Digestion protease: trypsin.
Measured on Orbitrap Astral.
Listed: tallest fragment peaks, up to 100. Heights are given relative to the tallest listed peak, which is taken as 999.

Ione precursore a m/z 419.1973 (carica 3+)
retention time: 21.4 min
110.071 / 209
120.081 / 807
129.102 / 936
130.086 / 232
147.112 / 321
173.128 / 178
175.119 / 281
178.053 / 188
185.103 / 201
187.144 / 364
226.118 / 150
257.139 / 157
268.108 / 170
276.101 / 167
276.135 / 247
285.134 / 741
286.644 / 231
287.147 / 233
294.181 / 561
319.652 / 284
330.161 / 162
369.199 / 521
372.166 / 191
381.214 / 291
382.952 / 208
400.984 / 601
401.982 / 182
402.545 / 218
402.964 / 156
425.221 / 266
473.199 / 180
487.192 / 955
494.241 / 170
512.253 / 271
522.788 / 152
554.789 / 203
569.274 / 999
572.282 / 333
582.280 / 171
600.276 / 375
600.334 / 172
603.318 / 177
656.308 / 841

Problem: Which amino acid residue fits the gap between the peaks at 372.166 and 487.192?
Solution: The distance between the peaks is 115.026, which fits the residue mass of aspartate (D), 115.027.

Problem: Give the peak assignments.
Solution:
mz,ion
110.071,imm H
120.081,imm F
129.102,y1-H2O
130.086,y1-NH3
147.112,y1
257.139,a2
276.101,internal GSM
276.135,y5-H2O(2+)
285.134,b2
294.181,y2
319.652,y6-H2O(2+)
372.166,b3
425.221,y3
487.192,b4
494.241,y4-H2O
512.253,y4
569.274,y5
572.282,a5
600.276,b5
656.308,y6

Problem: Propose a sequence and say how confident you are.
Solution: FHSDISGSMFK
Reliability: confident, 99%

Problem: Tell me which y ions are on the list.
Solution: y1, y2, y3, y4, y5 and y6.

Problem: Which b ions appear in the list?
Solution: b2, b3, b4 and b5.

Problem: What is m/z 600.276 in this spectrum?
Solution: The m/z 600.276 peak is b5, meaning the first 5 residues (FHSDI), charge 1+.